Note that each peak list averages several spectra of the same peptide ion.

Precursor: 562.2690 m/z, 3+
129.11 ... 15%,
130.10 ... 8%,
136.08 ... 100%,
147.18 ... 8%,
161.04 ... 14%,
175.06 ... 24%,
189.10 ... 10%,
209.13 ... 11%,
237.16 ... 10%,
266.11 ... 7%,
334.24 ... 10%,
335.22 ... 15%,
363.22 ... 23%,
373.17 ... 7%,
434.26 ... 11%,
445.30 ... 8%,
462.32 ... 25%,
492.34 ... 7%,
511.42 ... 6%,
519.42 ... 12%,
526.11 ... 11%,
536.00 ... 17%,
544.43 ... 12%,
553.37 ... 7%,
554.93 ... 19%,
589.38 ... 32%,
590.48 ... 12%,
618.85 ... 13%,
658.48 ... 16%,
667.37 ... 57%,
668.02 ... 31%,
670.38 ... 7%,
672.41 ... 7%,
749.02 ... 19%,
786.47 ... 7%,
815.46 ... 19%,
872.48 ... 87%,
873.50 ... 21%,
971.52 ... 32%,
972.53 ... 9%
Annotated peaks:
immonium Y: 136.08
y1: 175.06
b2: 189.10
b3-H2O: 334.24
y3-H2O: 373.17
y13³⁺: 445.30
y4: 492.34
y10²⁺: 554.93
y5: 589.38
y12²⁺: 618.85
y13-H2O²⁺: 658.48
y13²⁺: 667.37
y14²⁺: 749.02
y7: 815.46
y8: 872.48
y8 isotope: 873.50
y9: 971.52
y9 isotope: 972.53
Possible sequences:
  TSYPGAHVGPEPTTDR [firm]
Modified residues: none | Theoretical neutral mass: 1683.7853 Da | Share of listed intensity explained: 64% | Order not fixed by the main ion series: T1-S2, G5-A6, P10-E11, T13-D15

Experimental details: Derived from Zea mays. The peptide ions were fragmented by HCD. Fragments were measured at unit resolution, so match them within 0.5 m/z.